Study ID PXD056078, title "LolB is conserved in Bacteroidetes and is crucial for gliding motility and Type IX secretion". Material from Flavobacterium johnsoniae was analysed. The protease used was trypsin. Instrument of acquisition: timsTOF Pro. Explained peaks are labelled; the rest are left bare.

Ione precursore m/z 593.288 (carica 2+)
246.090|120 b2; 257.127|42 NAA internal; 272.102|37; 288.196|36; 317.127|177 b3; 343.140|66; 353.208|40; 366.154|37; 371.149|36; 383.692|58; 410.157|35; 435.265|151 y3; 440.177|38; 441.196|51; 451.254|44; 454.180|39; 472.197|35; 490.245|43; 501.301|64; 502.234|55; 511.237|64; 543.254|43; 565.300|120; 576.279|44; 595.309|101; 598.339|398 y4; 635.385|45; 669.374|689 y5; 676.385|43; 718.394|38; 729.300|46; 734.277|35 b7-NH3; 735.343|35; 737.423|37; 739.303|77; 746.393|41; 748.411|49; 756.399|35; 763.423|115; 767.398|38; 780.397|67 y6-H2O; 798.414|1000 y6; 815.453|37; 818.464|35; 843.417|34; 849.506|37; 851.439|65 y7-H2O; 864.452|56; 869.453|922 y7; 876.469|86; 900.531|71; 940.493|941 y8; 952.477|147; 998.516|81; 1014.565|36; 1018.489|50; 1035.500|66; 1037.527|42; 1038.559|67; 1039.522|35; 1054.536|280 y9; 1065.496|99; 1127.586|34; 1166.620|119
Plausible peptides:
- MNAAEAYFLR, probability 0.99
Mods: none; Elemental formula: C53H80N14O15S; Calculated monoisotopic mass: 1184.5648 Da; Bonds covered: 7 of 9; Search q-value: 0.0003; Source protein: Susd and RagB outer membrane lipoprotein (SAMN05444388_10227, A0A1M5IBB6); Position in protein: 348-357; Peptide ends: one end was not made by the enzyme; Stretches of unproven order: F8-R10